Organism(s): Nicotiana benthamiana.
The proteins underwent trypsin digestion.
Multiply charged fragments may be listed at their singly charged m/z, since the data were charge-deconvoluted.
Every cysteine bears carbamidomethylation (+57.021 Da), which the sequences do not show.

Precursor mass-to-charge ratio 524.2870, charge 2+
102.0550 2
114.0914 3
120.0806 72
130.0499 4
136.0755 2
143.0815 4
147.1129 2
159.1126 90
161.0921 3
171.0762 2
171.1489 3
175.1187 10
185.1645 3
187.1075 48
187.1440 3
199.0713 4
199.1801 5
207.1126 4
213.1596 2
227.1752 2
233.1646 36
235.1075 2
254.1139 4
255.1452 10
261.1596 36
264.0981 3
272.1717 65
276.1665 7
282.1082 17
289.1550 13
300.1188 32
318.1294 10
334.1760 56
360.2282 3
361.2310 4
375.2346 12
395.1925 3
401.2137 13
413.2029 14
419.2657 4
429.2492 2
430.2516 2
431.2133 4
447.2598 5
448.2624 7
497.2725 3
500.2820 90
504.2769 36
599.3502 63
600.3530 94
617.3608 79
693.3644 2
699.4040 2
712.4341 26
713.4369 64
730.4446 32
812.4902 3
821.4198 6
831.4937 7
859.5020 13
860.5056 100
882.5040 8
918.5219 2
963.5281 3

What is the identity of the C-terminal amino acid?
Arginine, i.e. R.

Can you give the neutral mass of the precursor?
Multiplying (m/z − 1.00728) by 2 gives a neutral mass of 1046.559 Da.

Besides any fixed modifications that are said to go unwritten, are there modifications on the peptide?
Yes. Modification list: acetylation on the N-terminus.

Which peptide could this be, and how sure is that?
* (ac)-SSTLLEVTR [0.99]

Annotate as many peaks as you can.
617.3608 [y5], 599.3502 [y5-H2O], 504.2769 [y4], 730.4446 [y6], 300.1188 [b3-H2O], 712.4341 [y6-H2O], 413.2029 [b4-H2O], 375.2346 [y3], 175.1187 [y1], 318.1294 [b3], 831.4937 [y7], 276.1665 [y2], 431.2133 [b4], 199.0713 [b2-H2O], 130.0499 [b1], 102.0550 [a1], 918.5219 [y8]

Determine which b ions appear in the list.
b1, b3 and b4.

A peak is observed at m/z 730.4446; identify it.
Peak at m/z 730.4446, assigned y6: the last 6 residues (LLEVTR), charge 1+.

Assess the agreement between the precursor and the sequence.
Calculated m/z: 524.2877; error: -1.3 ppm.

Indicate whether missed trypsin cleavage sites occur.
Zero missed sites.